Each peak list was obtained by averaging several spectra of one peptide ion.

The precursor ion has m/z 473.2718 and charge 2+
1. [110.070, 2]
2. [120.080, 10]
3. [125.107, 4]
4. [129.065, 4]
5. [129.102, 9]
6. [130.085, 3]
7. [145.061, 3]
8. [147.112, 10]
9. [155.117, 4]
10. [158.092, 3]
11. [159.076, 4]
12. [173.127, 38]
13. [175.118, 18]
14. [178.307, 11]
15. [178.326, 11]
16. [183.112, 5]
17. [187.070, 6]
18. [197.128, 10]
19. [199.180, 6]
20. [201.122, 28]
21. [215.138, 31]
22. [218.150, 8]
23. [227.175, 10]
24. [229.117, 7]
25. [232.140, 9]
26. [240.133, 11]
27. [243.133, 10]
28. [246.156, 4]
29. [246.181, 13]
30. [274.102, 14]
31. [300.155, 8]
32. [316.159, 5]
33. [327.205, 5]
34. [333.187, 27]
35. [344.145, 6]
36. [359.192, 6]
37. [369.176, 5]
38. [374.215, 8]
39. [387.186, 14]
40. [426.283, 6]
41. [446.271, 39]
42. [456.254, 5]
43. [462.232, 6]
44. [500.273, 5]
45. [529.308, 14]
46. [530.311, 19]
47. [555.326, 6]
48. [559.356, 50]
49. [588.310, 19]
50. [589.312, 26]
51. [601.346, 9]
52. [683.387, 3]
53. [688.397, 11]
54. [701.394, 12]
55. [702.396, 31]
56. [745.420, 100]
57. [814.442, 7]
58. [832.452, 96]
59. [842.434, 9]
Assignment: LSGELITGR
Confidence: 99%
Formula: C40H72N12O14; Bond coverage: 8 of 8; Taxon: Escherichia coli
Peak labels:
175.12 → y1
232.14 → y2
333.19 → y3
446.27 → y4
559.36 → y5
688.40 → y6
745.42 → y7
832.45 → y8
201.12 → b2
387.19 → b4
500.27 → b5
158.09 → y1-17
316.16 → y3-17
814.44 → y8-18
183.11 → b2-18
240.13 → b3-18
369.18 → b4-18
173.13 → a2
359.19 → a4
145.06 → internal SG
159.08 → internal TG
187.07 → internal GE
197.13 → internal IT-18
199.18 → internal LI-28
215.14 → internal IT
227.18 → internal LI
243.13 → internal EL
274.10 → internal SGE
300.16 → internal GEL

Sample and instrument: Source organism: Escherichia coli. The fragments were produced by HCD.